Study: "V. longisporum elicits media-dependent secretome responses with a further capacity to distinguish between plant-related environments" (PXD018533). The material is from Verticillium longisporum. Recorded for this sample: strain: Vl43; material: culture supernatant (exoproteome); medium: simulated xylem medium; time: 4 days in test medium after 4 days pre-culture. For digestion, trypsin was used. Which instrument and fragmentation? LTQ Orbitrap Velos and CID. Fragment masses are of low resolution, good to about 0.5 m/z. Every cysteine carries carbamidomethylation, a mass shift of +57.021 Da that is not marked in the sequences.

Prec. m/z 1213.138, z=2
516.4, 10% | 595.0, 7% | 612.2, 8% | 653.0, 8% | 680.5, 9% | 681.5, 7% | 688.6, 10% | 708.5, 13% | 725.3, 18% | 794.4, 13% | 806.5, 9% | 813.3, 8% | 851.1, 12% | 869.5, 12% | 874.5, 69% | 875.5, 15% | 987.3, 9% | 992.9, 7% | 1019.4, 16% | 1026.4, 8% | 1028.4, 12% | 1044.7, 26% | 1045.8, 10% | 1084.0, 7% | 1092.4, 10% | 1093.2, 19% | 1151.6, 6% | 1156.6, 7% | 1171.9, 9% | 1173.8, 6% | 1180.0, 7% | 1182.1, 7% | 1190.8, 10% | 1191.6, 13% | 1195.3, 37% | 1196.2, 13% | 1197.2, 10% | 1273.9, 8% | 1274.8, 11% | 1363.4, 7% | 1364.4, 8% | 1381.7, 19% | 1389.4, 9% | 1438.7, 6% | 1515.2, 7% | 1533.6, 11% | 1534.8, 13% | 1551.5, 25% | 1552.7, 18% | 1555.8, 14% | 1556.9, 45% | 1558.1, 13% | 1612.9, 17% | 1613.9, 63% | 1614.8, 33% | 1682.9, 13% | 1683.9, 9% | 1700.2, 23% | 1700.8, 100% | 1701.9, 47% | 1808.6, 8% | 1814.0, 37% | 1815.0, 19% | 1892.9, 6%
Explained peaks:
mz,ion
516.4,y4
874.5,y7 +WAT
1044.7,y9 +GI
1173.8,y10 +Q[Deamidated]
1274.8,y11 +T
1556.9,y14 +PAN
1613.9,y15 +G
1700.8,y16 +S
851.1,y16(2+)
1814.0,y17 +I
1028.4,y20(2+) +AGL
725.3,b7
869.5,b9 +SG
1151.6,b12 +PAN
1381.7,b14 +TQ[Deamidated]
1438.7,b15 +G
1682.9,y16-H2O
708.5,b7-NH3
794.4,b8-H2O
1534.8,b16-NH3
1892.9,b19-NH3
875.5,y7 iso1
1045.8,y9 iso1
1614.8,y15 iso1
1683.9,y16-H2O iso1
1701.9,y16 iso1
1815.0,y17 iso1
First choice: IQEAGLISGPANTQ[Deamidated]GIWATDLLR - 95%
Cleavages seen: 11 of 22
Measured neutral mass: 2424.261 Da
Stretches of unproven order: I1-E3, A4-L6, P10-N12, W17-T19, D20-R23